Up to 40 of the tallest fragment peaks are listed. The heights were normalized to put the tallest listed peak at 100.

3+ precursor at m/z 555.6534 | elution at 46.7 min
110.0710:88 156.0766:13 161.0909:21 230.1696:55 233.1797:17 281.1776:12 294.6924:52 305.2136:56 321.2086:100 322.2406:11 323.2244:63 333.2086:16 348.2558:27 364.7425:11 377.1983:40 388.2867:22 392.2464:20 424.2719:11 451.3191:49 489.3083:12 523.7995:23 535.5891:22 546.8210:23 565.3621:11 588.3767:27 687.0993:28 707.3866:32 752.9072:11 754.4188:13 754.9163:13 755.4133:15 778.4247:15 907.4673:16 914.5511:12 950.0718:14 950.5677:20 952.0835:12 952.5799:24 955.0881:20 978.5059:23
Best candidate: (tmtpro)-STVDAEAVHK(tmtpro)
Estimated probability: 99%
Elemental formula: C60[13C]14H123N15[15N]4O23
Error: -0.4 ppm
Explained intensity: 35%
Bonds covered: 7 of 9
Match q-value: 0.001
Source protein: DNA mismatch repair protein Msh6 (MSH6, P52701)
Residues: 1343-1352
Precursor neutral mass: 1663.938 Da
Order not fixed by the main ion series: T2-D4
Peak assignments:
- y1 +K(tmtpro), 451.32
- y2 +H, 588.38
- y2^2, 294.69
- b1 +(tmtpro)-S, 392.25
- b4 +TVD, 707.39
- b5 +A, 778.42
- b6 +E, 907.47
- b7 +A, 978.51
- imm H, 110.07
- intact tag, 305.21

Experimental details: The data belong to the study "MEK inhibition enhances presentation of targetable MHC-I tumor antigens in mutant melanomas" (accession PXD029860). Species of origin: Homo sapiens. Protease: trypsin. Spectra were recorded on Orbitrap Exploris 480 using HCD fragmentation.